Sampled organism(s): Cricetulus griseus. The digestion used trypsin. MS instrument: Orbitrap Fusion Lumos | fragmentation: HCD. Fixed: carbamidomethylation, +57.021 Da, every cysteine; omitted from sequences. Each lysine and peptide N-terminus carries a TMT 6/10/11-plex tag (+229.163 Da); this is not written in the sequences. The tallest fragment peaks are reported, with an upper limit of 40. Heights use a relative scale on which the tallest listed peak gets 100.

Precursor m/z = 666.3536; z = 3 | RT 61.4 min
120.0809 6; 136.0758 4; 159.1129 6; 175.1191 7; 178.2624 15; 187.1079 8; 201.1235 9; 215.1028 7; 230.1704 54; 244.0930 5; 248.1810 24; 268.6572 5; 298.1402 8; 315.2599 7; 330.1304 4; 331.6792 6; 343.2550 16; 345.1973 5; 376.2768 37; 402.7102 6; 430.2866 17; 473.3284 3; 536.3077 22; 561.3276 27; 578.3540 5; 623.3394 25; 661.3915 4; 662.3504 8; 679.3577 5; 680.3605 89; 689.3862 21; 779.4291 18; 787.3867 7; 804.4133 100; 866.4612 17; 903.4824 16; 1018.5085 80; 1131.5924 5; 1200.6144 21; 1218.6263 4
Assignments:
376.2768	y1
536.3077	y2
268.6572	y2++
623.3394	y3
680.3605	y4
779.4291	y5
866.4612	y6
343.2550	b1
430.2866	b2
561.3276	b3
689.3862	b4
804.4133	b5
903.4824	b6
1018.5085	b7
1131.5924	b8
1218.6263	b9
662.3504	y4-H2O
331.6792	y4-H2O++
787.3867	b5-NH3
1200.6144	b9-H2O
315.2599	a1
661.3915	a4
159.1129	internal-SV-CO
187.1079	internal-SV
201.1235	internal-LS
215.1028	internal-DV
244.0930	internal-QD
330.1304	internal-DVD
230.1704	intact tag
Putative peptide: ISMQDVDLSVGSCK (confidence 99%)
Modified residues: only the fixed ones
Molecular formula: C78[13C]8H147N19[15N]2O28S2
Theoretical neutral mass: 1996.0375 Da
Precursor mass error: +0.7 ppm
Explained intensity: 88%
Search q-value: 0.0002
Measured neutral mass: 1996.039 Da